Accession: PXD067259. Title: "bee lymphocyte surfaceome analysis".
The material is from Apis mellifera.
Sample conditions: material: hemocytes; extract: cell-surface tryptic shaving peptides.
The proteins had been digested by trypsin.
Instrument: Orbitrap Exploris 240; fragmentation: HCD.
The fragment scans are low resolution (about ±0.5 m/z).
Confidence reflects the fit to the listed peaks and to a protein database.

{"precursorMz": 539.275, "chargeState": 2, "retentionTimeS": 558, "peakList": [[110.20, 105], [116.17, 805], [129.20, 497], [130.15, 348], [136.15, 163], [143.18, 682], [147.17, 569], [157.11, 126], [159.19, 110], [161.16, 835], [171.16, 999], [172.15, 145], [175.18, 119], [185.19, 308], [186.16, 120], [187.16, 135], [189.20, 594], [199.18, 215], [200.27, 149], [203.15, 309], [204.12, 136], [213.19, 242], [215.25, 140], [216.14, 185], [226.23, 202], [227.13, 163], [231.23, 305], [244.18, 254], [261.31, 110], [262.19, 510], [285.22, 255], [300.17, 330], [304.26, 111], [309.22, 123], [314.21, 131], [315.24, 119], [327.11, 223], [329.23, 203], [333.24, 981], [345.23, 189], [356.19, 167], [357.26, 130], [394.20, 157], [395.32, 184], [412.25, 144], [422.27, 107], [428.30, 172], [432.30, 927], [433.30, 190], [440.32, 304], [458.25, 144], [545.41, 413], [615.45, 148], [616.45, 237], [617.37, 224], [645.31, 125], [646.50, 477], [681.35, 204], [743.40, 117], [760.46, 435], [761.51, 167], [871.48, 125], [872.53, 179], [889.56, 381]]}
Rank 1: STENTIVADK, near certain
Mods: none | Monoisotopic mass: 1076.5350 Da | Intensity explained: 47% | From protein: Proteasome subunit beta (408353, A0A7M7R2D4) | Residues: 59-68 | Species: Apis mellifera | Observed mass: 1076.535 Da
Assignments: 147.17 [y1], 262.19 [y2], 333.24 [y3], 545.41 [y5], 646.50 [y6], 760.46 [y7], 889.56 [y8], 189.20 [b2], 129.20 [y1-18], 244.18 [y2-18], 872.53 [y8-17], 171.16 [b2-18], 300.17 [b3-18], 161.16 [a2], 432.30 [y4 or b4], 761.51 [y7 iso1]